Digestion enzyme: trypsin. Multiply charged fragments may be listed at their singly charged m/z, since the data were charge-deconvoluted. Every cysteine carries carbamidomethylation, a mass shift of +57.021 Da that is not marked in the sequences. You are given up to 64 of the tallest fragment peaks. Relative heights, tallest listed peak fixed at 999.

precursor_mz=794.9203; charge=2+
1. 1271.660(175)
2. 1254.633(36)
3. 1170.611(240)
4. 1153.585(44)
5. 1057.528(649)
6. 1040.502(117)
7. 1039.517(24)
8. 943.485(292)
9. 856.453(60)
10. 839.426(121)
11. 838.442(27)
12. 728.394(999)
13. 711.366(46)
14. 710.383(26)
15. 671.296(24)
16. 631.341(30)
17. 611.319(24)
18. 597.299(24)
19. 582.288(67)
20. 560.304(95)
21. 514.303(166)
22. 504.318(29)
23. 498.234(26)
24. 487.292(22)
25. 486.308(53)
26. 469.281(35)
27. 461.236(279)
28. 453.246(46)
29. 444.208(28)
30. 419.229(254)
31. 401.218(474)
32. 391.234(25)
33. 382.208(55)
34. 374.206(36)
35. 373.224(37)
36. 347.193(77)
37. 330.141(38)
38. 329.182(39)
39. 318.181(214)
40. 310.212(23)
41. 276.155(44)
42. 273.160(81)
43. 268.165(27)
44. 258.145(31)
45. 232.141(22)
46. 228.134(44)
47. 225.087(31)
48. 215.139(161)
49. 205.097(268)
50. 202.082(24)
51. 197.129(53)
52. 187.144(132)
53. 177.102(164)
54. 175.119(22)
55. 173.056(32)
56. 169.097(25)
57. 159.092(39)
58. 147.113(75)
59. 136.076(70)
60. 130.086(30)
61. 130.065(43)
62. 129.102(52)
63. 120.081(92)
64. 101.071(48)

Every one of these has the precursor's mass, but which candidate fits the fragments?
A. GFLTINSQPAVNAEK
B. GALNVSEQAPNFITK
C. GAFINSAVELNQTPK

Select A (GFLTINSQPAVNAEK). Ion matches (b and y): 15 for A, 1 for B and 1 for C.

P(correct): 99%
Peaks accounted for:
101.071 Imm-Q
120.081 Imm-F
129.102 y1-H2O
130.086 y1-NH3
147.113 y1
169.097 internal-PA
177.102 a2
187.144 internal-LT-CO
197.129 internal-LT-H2O
202.082 internal-NS
205.097 b2
215.139 internal-LT
228.134 internal-IN
258.145 y2-H2O
268.165 internal-PAV
276.155 y2
318.181 b3
329.182 y3-H2O
330.141 internal-NSQ
347.193 y3
382.208 internal-PAVN
391.234 a4
401.218 b4-H2O
419.229 b4
444.208 y4-NH3
453.246 internal-PAVNA
461.236 y4
514.303 b5-H2O
560.304 y5
582.288 internal-PAVNAE
631.341 y6
710.383 y7-H2O
711.366 y7-NH3
728.394 y7
838.442 y8-H2O
839.426 y8-NH3
856.453 y8
943.485 y9
1039.517 y10-H2O
1040.502 y10-NH3
1057.528 y10
1153.585 y11-NH3
1170.611 y11
1254.633 y12-NH3
1271.660 y12